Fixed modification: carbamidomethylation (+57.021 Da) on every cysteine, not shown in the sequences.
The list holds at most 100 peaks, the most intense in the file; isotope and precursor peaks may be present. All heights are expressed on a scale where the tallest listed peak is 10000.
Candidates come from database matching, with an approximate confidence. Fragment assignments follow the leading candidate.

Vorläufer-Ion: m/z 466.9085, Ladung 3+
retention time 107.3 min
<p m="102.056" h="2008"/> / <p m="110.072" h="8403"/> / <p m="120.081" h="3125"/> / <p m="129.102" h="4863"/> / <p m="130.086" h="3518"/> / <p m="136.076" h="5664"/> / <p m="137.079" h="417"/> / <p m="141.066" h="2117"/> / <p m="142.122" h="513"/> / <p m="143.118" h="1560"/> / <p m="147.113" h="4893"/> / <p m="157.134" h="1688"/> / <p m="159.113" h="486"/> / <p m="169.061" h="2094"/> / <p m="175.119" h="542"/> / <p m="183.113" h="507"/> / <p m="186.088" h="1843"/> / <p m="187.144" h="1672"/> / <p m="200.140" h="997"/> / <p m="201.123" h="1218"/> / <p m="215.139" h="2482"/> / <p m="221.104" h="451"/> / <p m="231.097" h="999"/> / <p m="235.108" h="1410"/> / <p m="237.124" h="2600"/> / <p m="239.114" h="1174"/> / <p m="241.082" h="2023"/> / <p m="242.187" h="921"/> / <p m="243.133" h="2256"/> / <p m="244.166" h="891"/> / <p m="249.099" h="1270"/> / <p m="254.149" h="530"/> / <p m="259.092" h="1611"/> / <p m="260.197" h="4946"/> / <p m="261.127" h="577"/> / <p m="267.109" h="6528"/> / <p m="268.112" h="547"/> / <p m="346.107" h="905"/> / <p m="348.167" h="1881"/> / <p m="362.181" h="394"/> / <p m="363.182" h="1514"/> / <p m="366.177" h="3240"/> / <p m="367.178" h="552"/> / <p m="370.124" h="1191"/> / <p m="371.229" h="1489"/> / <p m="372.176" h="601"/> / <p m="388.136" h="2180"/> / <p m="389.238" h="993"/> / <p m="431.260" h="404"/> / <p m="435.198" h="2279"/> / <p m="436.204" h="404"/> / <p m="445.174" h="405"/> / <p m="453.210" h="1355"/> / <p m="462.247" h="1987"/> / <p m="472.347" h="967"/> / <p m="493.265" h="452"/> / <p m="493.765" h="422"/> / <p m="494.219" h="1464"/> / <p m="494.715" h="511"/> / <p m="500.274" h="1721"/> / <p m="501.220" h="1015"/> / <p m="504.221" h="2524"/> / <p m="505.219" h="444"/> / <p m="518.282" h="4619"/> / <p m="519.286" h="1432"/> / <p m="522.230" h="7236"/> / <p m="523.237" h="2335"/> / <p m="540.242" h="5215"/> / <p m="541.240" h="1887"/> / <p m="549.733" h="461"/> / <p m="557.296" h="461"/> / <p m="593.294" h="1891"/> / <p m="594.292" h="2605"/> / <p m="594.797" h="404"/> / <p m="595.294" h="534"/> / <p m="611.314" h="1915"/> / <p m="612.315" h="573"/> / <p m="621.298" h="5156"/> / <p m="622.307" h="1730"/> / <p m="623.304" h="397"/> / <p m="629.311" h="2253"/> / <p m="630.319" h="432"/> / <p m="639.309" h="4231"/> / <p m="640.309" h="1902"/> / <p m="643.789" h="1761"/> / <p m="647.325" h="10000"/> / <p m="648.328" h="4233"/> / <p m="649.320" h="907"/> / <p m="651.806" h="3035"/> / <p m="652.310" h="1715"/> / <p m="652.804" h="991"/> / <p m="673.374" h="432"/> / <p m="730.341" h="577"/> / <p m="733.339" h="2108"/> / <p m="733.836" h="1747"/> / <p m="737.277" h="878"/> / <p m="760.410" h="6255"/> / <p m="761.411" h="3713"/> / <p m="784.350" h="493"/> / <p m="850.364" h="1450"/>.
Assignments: imm(E) (102.056); imm(H) (110.072); y1-H2O (129.102); y1-NH3 (130.086); y1 (147.113); internal IE-CO (215.139); internal EE-CO (231.097); a2 (239.114); internal EE-H2O (241.082); y2-H2O (242.187); internal IE (243.133); b2-H2O (249.099); internal EE (259.092); y2 (260.197); b2 (267.109); b2 isotope (268.112); b3-H2O (348.167); b3 (366.177); b3 isotope (367.178); internal EEE-H2O (370.124); y3-H2O (371.229); internal IEE (372.176); internal EEE (388.136); y3 (389.238); b4-H2O (435.198); b4-H2O isotope (436.204); b4 (453.210); y4-H2O (500.274); internal IEEE (501.220); y4 (518.282); y4 isotope (519.286); b5-H2O (522.230); b5-H2O isotope (523.237); b5 (540.242); b5 isotope (541.240); a6 (611.314); a6 isotope (612.315); b6-H2O (621.298); b6-H2O isotope (622.307); y5-H2O (629.311); y5-H2O isotope (630.319); b6 (639.309); b6 isotope (640.309); y5 (647.325); y5 isotope (648.328); y6 (760.410); y6 isotope (761.411)
Candidate: HEVSSVIEEELK (99%)
Cleavages seen: 10 of 11
Order not shown by the fragments: H1-E2

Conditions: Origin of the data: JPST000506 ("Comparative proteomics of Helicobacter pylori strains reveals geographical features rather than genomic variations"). The proteins underwent trypsin digestion.